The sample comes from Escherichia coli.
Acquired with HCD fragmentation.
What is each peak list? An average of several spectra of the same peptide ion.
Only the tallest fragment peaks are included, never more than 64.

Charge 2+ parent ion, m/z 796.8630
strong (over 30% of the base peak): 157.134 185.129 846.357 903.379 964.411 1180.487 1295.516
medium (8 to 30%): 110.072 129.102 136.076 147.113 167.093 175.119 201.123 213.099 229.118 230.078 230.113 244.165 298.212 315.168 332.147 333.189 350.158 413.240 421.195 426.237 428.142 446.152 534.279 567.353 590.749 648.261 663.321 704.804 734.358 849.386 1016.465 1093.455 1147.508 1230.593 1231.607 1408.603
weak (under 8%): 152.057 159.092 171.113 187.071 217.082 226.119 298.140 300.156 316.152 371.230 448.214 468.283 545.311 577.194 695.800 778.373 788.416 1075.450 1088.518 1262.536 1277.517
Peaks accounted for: 213.099 [y1 +H(+57.02)] | 350.158 [y2 +H] | 421.195 [y3 +A] | 534.279 [y4 +L] | 663.321 [y5 +E] | 734.358 [y6 +A] | 849.386 [y7 +D] | 964.411 [y8 +D] | 1093.455 [y9 +E] | 1180.487 [y10 +S] | 590.749 [y10^2] | 1295.516 [y11 +D] | 648.261 [y11^2] | 1408.603 [y12 +L] | 704.804 [y12^2] | 185.129 [b2 +AI] | 298.212 [b3 +L] | 413.240 [b4 +D] | 332.147 [y2-H2O] | 1075.450 [y9-H2O] | 695.800 [y12-H2O^2] | 157.134 [a2] | 187.071 [int DA] | 201.123 [int LD-CO] | 217.082 [int SE] | 229.118 [int LD] | 298.140 [int LDS-H2O] | 316.152 [int LDS] | 110.072 [imm(H)]
Shortlist:
- AILDSEDDAELAHH(+57.02) (good)
Modified residues: carbamidomethylation on H14
Molecular formula: C66H101N19O27
Calculated monoisotopic mass: 1591.7114 Da
Matched intensity: 60%
Bonds covered: 12 of 13
Taxon: Escherichia coli